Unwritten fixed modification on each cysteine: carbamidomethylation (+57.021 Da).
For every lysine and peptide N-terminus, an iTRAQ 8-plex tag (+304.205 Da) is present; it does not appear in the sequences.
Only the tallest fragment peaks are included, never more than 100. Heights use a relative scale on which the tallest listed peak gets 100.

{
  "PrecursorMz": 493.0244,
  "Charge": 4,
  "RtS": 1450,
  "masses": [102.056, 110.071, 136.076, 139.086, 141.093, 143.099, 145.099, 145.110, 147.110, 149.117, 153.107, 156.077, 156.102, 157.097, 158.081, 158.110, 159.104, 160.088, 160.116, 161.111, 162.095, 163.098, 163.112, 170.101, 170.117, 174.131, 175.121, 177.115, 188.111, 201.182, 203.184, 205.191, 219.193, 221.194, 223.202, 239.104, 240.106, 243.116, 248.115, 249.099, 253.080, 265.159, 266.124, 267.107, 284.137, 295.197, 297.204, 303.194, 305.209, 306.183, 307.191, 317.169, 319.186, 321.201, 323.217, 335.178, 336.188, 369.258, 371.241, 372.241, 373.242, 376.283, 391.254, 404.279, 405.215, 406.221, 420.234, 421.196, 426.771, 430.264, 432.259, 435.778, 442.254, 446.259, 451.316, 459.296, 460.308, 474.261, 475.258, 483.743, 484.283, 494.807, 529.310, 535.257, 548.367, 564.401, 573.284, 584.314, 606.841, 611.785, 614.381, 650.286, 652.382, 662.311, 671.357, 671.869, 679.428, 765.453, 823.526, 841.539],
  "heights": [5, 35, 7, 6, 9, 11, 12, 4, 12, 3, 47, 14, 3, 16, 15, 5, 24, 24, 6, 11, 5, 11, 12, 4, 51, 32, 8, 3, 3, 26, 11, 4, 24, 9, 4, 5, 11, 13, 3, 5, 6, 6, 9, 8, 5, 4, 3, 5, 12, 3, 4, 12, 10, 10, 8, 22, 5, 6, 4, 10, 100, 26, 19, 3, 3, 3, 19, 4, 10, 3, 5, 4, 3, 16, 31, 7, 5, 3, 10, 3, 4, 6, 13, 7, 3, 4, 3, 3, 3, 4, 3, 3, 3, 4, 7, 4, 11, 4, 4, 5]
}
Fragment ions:
y1 +R	175.121
y3 2+ +GS	160.088
y4 +L	432.259
y5 +P	529.310
y5 2+	265.159
b1 2+ +K	369.258
b2 2+ +D	426.771
b3 2+ +D	484.283
b6 2+ +TGS	606.841
b7 2+ +E	671.357
y6-NH3 2+	306.183
imm. E	102.056
Sequence: KDDTGSEVPLGSR
P(correct): 90%
Modified residues: only the fixed ones
Precursor error: -2.7 ppm
Matched intensity: 9%
Backbone bonds with an ion: 9 of 12
Precursor neutral mass: 1968.068 Da
Order not shown by the fragments: T4-S6, G11-S12

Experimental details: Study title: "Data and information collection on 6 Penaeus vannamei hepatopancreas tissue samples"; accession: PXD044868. Sample: Penaeus vannamei. The sample: material: hepatopancreas; treatment: white spot syndrome virus infection; time: 12 h post infection. Proteins were proteolysed with trypsin. Instrument = Q Exactive HF.